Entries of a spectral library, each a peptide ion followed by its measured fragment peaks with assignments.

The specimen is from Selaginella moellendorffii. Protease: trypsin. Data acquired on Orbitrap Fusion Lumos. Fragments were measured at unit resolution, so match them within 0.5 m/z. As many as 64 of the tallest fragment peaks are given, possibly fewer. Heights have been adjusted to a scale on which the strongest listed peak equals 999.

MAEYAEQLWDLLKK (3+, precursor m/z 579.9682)
175.2   11, 203.2   25 b2, 332.2   21 b3, 498.6   15, 501.6   16
521.0   18, 522.3   12, 529.7   49, 530.7   17, 534.1   14
535.2   16, 536.3   17, 539.6   13, 544.3   11, 550.0   17
556.8   10, 558.5   13, 561.5   39, 562.4   41, 563.3   16
564.2   81, 565.0   23, 566.1   14, 567.5   25, 568.5   18
569.2   17, 570.6   120, 571.6   51, 572.4   12, 616.5   11
618.6   11, 620.7   10, 622.7   81 y10++, 623.6   12, 646.6   11
671.7   13, 694.9   10, 704.2   226 y11++, 705.1   26, 707.3   28
718.6   11, 719.7   12, 734.7   11, 735.7   10, 752.6   27
759.8   77, 760.6   17, 768.8   999 y12++, 769.7   142, 786.8   17
802.7   17, 804.3   854 y13++, 805.2   128, 806.1   22, 809.0   10
Posterior probability: 99%

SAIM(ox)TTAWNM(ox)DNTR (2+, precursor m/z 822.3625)
656.4   116, 674.7   117, 687.3   152, 716.0   142, 734.4   131
736.2   112, 743.7   308 y12++, 748.6   122, 757.5   550, 758.6   674
760.5   151, 761.7   117, 763.0   106, 766.4   502 y6, 767.4   140 y6 isotope
770.2   125, 772.1   251, 773.0   157, 776.4   114, 779.1   119
781.1   172, 785.3   174, 786.3   138, 787.1   106, 788.2   129
789.5   243, 790.4   295, 791.5   500, 792.8   266, 793.9   210
794.9   246, 796.5   247, 797.5   124, 799.7   122, 800.8   344
801.9   181, 803.7   378, 804.7   999, 805.6   294, 806.2   175
807.1   226, 808.0   272, 810.0   599, 810.9   321, 811.6   165
812.9   339, 813.6   382 parent-H2O++, 814.7   122, 860.8   133, 890.8   122
947.0   142, 952.6   365 y7, 953.5   157 y7 isotope, 954.3   147, 957.4   144
958.3   149, 970.9   147, 974.0   117, 1002.1   157, 1023.7   320 y8
1024.7   149 y8 isotope, 1075.1   211, 1124.7   179 y9, 1225.8   190 y10
Posterior probability: 99%

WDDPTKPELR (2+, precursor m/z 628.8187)
249.2   53, 277.2   130, 288.2   93 y2, 376.3   52, 421.1   128 y7++ or b7++
478.5   181 y8++, 507.6   114, 514.6   138, 544.4   66, 553.2   303
553.9   137, 566.4   61, 568.4   65, 589.3   75, 596.1   94
597.2   65, 598.1   53, 598.8   55, 599.5   80, 602.5   111
603.8   510, 604.9   108, 606.6   105, 608.1   131, 609.2   54
610.6   75, 611.6   290, 612.6   118, 613.5   52, 614.7   99
615.6   65, 616.7   139, 617.5   170, 618.4   191, 619.8   477 parent-H2O++
620.6   999 parent-NH3++, 621.5   90, 662.4   57, 668.7   55, 687.6   67
692.6   60, 743.4   52, 745.1   67, 748.4   52, 752.7   57
807.5   56, 811.6   278, 812.5   76, 815.8   53, 816.9   61
819.9   67, 829.4   122, 840.7   90, 841.7   61, 842.9   53
851.5   156, 852.4   66, 858.5   71, 882.6   349, 883.6   95
969.8   75, 981.6   408, 982.7   127, 1014.9   60
Posterior probability: 95%